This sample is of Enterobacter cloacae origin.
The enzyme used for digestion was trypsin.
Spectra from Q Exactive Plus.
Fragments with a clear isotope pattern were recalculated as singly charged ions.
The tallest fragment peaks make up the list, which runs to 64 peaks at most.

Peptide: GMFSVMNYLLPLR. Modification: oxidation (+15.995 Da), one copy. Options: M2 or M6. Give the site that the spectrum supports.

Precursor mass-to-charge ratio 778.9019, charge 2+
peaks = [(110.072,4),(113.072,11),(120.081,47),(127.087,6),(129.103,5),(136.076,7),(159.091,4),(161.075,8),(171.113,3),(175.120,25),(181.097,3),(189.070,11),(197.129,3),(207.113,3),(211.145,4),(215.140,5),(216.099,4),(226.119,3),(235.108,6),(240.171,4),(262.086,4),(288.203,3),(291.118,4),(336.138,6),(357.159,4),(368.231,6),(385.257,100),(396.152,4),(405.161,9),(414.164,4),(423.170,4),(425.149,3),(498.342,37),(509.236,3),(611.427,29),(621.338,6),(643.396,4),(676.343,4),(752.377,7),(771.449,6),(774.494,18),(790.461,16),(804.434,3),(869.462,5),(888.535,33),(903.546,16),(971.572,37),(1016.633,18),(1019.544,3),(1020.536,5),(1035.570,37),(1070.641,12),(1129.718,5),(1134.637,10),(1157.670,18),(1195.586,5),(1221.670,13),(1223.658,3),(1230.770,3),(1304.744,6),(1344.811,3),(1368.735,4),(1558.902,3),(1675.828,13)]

The modification must be on M6, not on M2, to fit b2 at 189.070, y8 at 1035.570 and y10 at 1221.670. The answer is M6, corresponding to GMFSVM(+15.99)NYLLPLR.

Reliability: 99%
Labelled peaks:
y1	175.120
y2	288.203
y3	385.257
y4	498.342
y5	611.427
y6	774.494
y7	888.535
y8	1035.570
y9	1134.637
y10	1221.670
y11	1368.735
b2	189.070
b3	336.138
b4	423.170
y3-NH3	368.231
y8-CH4SO	971.572
y9-CH4SO	1070.641
y10-CH4SO	1157.670
y11-CH4SO	1304.744
b4-H2O	405.161
a2	161.075
internal-FS-CO	207.113
internal-LP	211.145
internal-FS	235.108
internal-M(+15.99)N	262.086
internal-M(+15.99)NY	425.149
imm. F	120.081
imm. Y	136.076